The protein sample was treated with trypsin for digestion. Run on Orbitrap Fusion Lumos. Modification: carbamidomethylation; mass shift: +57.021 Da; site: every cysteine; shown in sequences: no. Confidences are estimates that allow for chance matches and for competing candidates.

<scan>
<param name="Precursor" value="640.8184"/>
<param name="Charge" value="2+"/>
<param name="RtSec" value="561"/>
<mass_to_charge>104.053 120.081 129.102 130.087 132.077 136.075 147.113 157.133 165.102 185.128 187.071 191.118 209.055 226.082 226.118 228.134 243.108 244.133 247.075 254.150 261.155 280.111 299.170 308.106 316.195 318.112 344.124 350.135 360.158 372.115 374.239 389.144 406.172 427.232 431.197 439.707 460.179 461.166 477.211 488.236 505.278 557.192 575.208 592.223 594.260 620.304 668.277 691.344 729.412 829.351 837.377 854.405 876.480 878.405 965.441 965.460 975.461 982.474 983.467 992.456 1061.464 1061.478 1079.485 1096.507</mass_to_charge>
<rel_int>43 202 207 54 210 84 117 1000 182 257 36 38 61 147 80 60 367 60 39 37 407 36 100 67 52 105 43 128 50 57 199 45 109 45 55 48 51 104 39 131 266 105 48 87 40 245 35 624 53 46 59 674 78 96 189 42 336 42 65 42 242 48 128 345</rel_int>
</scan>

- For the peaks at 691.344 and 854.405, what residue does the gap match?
  A residue mass of 163.063, that of tyrosine (Y), matches the observed gap of 163.061.

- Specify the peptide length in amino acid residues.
  11 amino acid residues.

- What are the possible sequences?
  AINQYADMLNK (firm)

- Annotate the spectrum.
  104.053 is imm M; 129.102 is y1-H2O; 130.087 is y1-NH3; 136.075 is imm Y; 147.113 is y1; 157.133 is a2; 185.128 is b2; 187.071 is int(AD); 228.134 is int(IN); 243.108 is int(NQ); 247.075 is int(DM); 261.155 is y2; 299.170 is b3; 318.112 is int(ADM); 350.135 is int(YAD); 360.158 is int(DML); 374.239 is y3; 406.172 is int(NQY); 427.232 is b4; 431.197 is int(ADML); 477.211 is int(NQYA); 505.278 is y4; 620.304 is y5; 691.344 is y6; 837.377 is y7-NH3; 854.405 is y7; 965.441 is y8-NH3; 1079.485 is y9-NH3; 1096.507 is y9